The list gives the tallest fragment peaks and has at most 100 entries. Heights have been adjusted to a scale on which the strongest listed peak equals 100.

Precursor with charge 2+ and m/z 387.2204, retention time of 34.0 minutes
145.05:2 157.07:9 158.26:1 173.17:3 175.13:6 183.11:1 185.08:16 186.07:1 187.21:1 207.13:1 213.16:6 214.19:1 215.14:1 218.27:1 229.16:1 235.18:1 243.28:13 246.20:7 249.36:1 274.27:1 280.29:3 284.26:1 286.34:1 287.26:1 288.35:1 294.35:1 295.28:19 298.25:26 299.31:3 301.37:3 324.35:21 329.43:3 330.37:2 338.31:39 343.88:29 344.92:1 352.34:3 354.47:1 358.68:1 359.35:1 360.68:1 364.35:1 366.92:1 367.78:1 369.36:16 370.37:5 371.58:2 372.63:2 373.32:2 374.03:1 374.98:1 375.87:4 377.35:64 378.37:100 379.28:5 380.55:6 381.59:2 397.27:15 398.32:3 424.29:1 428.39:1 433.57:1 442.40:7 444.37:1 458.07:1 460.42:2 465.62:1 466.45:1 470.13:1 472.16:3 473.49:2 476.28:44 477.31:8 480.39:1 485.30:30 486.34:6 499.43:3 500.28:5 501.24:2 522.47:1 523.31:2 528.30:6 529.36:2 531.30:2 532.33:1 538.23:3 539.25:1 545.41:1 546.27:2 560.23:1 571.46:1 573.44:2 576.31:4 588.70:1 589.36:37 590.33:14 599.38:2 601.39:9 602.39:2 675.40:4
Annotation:
y1 +R 175.13
y2 +A 246.20
y3 +M 377.35
y4 +V 476.28
y5 +L 589.36
y5^2 295.28
y6^2 +P 343.88
b2 +SP 185.08
b3 +L 298.25
b4 +V 397.27
b5 +M 528.30
b3-H2O 280.29
a2 157.07
a5 500.28
prec-H2O^2 378.37
b4 isotope 398.32
y4 isotope 477.31
b5 isotope 529.36
y5 isotope 590.33
Possible peptides: {"SPLVMAR": "99%"}
Modified residues: none; Monoisotopic mass: 772.4265 Da; Precursor error: -0.4 ppm; Backbone bonds with an ion: 6 of 6; Measured neutral mass: 772.426 Da; Order taken from the database: none

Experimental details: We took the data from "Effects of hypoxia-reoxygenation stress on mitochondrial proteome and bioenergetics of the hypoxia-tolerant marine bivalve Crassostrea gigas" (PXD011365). Taxonomy: Magallana gigas. The digestion used trypsin. The experiment used CID for fragmentation. MS2 resolution: low (0.5 m/z tolerance).